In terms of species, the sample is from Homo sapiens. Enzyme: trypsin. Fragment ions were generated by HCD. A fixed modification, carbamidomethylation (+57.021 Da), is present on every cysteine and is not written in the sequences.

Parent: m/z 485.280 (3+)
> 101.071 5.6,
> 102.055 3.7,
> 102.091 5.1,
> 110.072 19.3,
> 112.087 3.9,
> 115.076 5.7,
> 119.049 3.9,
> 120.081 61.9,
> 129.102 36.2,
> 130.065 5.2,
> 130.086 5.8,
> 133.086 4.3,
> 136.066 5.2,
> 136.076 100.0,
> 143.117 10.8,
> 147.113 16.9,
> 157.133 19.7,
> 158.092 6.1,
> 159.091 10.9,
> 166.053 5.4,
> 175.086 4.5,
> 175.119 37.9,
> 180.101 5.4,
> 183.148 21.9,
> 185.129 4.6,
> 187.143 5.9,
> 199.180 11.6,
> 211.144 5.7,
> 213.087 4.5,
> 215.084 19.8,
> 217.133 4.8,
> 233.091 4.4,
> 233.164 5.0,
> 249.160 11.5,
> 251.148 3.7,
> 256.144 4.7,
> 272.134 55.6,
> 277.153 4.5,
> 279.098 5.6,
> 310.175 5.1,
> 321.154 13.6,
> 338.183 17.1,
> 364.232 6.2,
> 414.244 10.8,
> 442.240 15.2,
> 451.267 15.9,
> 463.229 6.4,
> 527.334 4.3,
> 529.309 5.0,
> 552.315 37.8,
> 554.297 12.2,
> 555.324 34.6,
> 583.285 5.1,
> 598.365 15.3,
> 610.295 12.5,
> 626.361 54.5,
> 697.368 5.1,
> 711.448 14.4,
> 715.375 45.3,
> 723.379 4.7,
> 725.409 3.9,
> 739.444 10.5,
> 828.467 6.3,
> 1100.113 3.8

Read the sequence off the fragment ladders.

Precursor m/z 485.280, charge 3+, neutral mass 1452.818 Da.

The y series goes from the C-terminus, and its starting value is water plus a proton (19.018):
y1 175.119: +156.101 = R
y2 338.183: +163.064 = Y
y3 451.267: +113.084 = L/I
y4 552.315: +101.048 = T
y5 715.375: +163.060 = Y
y6 828.467: +113.092 = L/I
What remains between the final y ion and the whole peptide (MH+)? 625.36 = an unassigned stretch

Series: b; read from: N-terminus; start: a proton (1.007):
b2 272.134: +271.127 = a mass that would fit D + R
b4 442.240: +170.106 = a mass that would fit A + V, or G + L/I
b5 555.324: +113.084 = L/I
b6 626.361: +71.037 = A
b7 739.444: +113.083 = L/I

These singly charged ions give only part of the sequence: [271.127 Da][170.106 Da]LALYTLYR. Any L could be I.

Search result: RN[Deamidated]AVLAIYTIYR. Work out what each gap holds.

271.127 = RN[Deamidated] (calculated 271.128)
170.106 = AV (calculated 170.106)
The whole peptide comes to 1452.809 Da, against 1452.818 measured.

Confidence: 0.90
Annotation:
imm. Y 136.08
b2 272.13
b6 626.36
y5 715.38
y1 175.12
y4 552.32
b5 555.32
internal LA-CO 157.13
y2 338.18
y3 451.27
a6 598.37
b4 442.24
a7 711.45
y2-NH3 321.15
internal IY-CO 249.16
a4 414.24
b7 739.44
y6 828.47
y1-NH3 158.09
y5-H2O 697.37
internal LA 185.13
internal IY 277.15
imm. R-NH3 112.09